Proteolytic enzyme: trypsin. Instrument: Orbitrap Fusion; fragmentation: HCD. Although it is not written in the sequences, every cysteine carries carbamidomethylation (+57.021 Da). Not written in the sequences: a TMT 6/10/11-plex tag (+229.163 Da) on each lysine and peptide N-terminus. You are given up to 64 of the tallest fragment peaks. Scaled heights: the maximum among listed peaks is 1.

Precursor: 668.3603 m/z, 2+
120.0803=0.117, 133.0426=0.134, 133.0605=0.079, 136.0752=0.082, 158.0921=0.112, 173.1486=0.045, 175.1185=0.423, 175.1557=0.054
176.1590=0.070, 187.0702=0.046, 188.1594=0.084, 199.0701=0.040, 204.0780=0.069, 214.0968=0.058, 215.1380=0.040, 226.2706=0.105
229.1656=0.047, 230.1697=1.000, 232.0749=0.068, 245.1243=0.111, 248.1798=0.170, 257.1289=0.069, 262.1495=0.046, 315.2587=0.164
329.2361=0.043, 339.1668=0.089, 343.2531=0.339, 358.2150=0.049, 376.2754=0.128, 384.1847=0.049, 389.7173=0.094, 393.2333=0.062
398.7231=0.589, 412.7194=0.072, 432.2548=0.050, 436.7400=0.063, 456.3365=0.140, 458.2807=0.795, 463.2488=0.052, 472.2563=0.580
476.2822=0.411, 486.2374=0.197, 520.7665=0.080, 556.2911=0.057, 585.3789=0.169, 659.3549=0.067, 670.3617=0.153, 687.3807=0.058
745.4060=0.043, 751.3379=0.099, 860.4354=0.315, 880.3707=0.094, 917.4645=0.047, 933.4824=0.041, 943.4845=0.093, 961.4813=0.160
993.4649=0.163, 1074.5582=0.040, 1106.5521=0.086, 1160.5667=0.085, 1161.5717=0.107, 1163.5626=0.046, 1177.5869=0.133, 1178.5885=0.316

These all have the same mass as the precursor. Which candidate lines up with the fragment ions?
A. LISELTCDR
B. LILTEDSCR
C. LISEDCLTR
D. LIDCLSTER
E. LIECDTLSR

Answer: E
Count of matched b and y ions: 5 for A, 5 for B, 5 for C, 5 for D and 13 for E.

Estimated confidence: high
Identified fragments: 133.0426 immonium C(cam); 158.0921 y1-NH3; 175.1185 y1; 215.1380 int TL; 230.1697 whole tag; 245.1243 y2-NH3; 262.1495 y2; 315.2587 a1; 343.2531 b1; 456.3365 b2; 476.2822 y4; 585.3789 b3; 659.3549 p-H2O++; 745.4060 b4; 751.3379 y6; 860.4354 b5; 880.3707 y7; 933.4824 a6; 961.4813 b6; 993.4649 y8; 1074.5582 b7